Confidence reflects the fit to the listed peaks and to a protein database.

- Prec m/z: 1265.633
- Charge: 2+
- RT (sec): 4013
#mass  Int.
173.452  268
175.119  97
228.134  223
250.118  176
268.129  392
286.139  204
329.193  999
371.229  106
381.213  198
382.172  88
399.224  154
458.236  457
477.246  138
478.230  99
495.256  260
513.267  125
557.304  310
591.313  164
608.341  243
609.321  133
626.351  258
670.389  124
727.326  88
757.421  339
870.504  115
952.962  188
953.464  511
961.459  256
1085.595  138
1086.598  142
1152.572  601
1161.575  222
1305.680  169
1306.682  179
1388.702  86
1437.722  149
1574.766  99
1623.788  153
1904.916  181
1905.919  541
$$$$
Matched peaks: y1 175.119 | y3 329.193 | y4 458.236 | y5 557.304 | y6 670.389 | y7 757.421 | y8 870.504 | y10 1085.595 | y12 1305.680 | y18 1904.916 | y18(2+) 952.962 | b2 228.134 | b5 513.267 | b6 626.351 | b5-H2O 495.256 | b6-H2O 608.341 | b6-NH3 609.321 | int(PST-H2O) 268.129 | int(PST) 286.139 | int(PSTL) 399.224 | y10 13C 1086.598 | y12 13C 1306.682
Likeliest peptide: LNPSTLPNAGEMGYSQISIVEPGR - 99%
Formula: C109H176N30O37S
Explained intensity: 58%
Cleavages seen: 12 of 23
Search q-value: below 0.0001
Protein match: Endoribonuclease L-PSP (SMUL_1282, A0AA86DXY3)
Protein positions: 8-31
Species: Sulfurospirillum multivorans
Neutral mass: 2529.251 Da

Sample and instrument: The study's record names Sulfurospirillum multivorans and Sulfurospirillum cavolei NBRC 109482. Proteomics of Sulfurospirillum multivorans and Sulfurospirillum cavolei to study fermentative hydrogen production. Cells were grown on pyruvate alone (fermentation) or pyruvate with fumarate as electron acceptor (respiration), and their proteomes were compared to identify the hydrogenase and enzymes involved in fermentation. Sample details: material: cells; extract: crude extract, short SDS gel cleanup. The digestion used trypsin. Fragmentation was carried out by HCD, with Orbitrap Fusion as the instrument.